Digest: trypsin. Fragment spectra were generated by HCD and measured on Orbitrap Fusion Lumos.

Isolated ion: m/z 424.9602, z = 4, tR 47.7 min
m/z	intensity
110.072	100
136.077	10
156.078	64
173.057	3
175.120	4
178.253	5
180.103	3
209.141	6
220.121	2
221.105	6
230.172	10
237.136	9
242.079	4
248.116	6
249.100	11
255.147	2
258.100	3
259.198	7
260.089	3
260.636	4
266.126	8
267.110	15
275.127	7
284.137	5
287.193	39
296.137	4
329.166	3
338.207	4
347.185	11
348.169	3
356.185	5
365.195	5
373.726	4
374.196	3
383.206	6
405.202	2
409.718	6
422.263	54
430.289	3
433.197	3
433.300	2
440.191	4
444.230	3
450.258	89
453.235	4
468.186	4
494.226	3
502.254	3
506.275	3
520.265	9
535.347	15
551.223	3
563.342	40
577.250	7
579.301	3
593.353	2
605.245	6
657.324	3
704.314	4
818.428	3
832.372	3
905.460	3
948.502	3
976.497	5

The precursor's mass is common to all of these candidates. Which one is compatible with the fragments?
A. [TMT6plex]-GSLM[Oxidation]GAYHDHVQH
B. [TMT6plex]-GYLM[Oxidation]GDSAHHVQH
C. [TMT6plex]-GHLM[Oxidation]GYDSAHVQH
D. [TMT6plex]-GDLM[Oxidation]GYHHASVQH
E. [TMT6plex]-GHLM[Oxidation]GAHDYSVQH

Best fit: B
The number of matched b and y ions is 6 for A, 11 for B, 6 for C, 4 for D and 4 for E.

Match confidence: 99%
Fragment assignments:
156.078  y1
284.137  y2
383.206  y3
520.265  y4
260.636  y4^2
657.324  y5
329.166  y5^2
494.226  y9^2
287.193  b1
450.258  b2
563.342  b3
266.126  y2-18
267.110  y2-17
365.195  y3-18
502.254  y4-18
818.428  b6-64
905.460  b7-64
976.497  b8-64
259.198  a1
422.263  a2
535.347  a3
173.057  internal-GD
209.141  internal-HV-28
237.136  internal-HV
242.079  internal-GDS-18
260.089  internal-GDS
275.127  internal-HH
296.137  internal-SAH
374.196  internal-HHV
433.197  internal-SAHH
110.072  immonium H
136.077  immonium Y
230.172  tag ion